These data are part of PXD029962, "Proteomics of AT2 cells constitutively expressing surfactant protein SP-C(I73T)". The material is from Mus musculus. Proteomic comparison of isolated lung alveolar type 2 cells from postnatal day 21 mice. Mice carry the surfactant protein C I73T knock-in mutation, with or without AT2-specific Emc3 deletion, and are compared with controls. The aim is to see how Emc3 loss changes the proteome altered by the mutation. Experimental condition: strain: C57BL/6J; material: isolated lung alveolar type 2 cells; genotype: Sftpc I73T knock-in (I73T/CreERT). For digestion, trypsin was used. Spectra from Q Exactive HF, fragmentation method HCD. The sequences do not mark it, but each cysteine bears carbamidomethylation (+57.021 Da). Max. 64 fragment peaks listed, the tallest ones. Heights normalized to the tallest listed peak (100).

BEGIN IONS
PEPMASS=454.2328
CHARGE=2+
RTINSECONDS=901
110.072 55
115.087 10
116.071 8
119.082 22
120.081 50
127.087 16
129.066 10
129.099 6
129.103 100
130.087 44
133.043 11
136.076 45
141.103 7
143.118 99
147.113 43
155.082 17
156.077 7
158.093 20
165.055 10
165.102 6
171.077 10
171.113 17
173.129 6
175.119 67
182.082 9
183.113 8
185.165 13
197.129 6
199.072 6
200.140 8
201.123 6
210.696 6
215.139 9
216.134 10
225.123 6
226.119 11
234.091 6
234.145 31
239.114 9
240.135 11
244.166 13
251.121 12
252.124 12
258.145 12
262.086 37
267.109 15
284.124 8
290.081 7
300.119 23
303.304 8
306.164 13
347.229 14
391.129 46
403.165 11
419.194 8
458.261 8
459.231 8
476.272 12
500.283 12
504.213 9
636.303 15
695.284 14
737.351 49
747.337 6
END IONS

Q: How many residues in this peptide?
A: Number of residues: 8.

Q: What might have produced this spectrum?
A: AVTCEISK, 99%

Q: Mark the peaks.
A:
ion	m/z
y1-H2O+	129.103
y1-NH3+	130.087
imm. C(cam)	133.043
a2+	143.118
y1+	147.113
b2+	171.113
y2-H2O+	216.134
y2+	234.145
a3+	244.166
y3+	347.229
int(TCE)	391.129
int(CEI)	403.165
y4-H2O+	458.261
y4+	476.272
int(TCEI)	504.213
y5+	636.303
y6+	737.351

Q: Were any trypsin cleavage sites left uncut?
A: Missed cleavages: none.

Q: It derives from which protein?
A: Tapasin-related protein (Tapbpl, Q8VD31), residues 123 to 130.

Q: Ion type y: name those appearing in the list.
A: y1, y2, y3, y4, y5 and y6.

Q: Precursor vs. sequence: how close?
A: From the calculated m/z, 454.2313, an error of +3.3 ppm follows.